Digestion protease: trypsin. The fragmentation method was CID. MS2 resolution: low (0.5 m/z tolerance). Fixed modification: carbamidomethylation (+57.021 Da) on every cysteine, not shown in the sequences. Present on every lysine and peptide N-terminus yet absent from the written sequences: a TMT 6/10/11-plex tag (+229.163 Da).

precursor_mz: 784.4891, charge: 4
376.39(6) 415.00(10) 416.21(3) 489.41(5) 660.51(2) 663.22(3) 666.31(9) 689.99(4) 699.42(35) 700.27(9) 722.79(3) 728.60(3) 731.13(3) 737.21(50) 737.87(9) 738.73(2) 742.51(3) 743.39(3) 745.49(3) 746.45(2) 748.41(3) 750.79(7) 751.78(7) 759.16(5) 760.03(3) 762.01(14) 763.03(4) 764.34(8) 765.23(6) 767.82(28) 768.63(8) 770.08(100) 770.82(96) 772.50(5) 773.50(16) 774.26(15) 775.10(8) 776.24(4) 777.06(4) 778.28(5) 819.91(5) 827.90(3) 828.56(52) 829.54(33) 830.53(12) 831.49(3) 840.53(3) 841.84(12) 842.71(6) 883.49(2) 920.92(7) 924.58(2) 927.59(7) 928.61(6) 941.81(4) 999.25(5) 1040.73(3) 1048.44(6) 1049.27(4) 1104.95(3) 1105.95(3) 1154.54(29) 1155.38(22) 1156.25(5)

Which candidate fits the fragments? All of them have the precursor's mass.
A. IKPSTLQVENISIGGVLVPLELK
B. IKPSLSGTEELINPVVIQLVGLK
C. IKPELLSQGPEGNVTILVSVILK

Option A: IKPSTLQVENISIGGVLVPLELK.

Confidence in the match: 0.99
Explained peaks: y1 = 376.39 | y5++ = 415.00 | y2 = 489.41 | y5 = 828.56 | y5 isotope = 829.54 | b11++ = 841.84 | y6 = 927.59 | b13++ = 941.81 | y7 = 1040.73 | b18++ = 1154.54